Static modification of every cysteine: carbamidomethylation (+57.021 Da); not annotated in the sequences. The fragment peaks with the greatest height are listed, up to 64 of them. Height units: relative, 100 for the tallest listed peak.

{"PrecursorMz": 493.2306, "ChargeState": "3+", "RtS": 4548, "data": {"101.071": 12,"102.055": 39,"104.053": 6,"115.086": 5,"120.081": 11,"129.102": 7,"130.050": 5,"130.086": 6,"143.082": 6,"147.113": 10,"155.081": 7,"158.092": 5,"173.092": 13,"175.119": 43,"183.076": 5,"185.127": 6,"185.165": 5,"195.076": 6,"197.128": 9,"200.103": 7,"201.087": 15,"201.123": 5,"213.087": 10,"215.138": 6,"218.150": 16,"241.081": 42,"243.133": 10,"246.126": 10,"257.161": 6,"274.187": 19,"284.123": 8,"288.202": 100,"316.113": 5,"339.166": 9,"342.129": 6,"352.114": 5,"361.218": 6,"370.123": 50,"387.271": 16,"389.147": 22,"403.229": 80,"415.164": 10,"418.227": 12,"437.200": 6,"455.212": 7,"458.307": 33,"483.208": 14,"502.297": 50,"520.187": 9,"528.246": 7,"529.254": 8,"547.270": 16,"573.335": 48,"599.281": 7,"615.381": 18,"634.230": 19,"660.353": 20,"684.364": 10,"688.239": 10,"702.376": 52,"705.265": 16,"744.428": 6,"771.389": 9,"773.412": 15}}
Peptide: CLDMNAAEDAIVR
Match probability: 0.99
Other possibilities: n/a
Modifications: only the fixed ones
Molecular formula: C59H100N18O22S2
Theoretical neutral mass: 1476.6701 Da
Error: -0.1 ppm
Matched intensity: 36%
Backbone bonds with an ion: 10 of 12
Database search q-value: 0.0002
Taxon: Marchantia polymorpha
Observed mass: 1476.670 Da
Order not shown by the fragments: C1-D3
Assigned peaks: 175.119 = y1+ | 274.187 = y2+ | 387.271 = y3+ | 458.307 = y4+ | 573.335 = y5+ | 702.376 = y6+ | 773.412 = y7+ | 389.147 = b3+ | 520.187 = b4+ | 634.230 = b5+ | 705.265 = b6+ | 158.092 = y1-NH3+ | 257.161 = y2-NH3+ | 684.364 = y6-H2O+ | 688.239 = b6-NH3+ | 246.126 = a2+ | 316.113 = int AED | 102.055 = E immonium | 104.053 = M immonium

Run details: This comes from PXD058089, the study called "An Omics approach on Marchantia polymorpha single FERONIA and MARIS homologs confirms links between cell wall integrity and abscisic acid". The sample under study is from Marchantia polymorpha. Sample details: run type: fraction series; material: thallus with rhizoids; pooled conditions: Tak-1, Tak-2, Mpfer-1, Mpmri-1; extract: strong cation exchange fractionation; fraction: SCX fraction 5. Protein cleavage by trypsin. Data were collected with HCD fragmentation on Q Exactive Plus.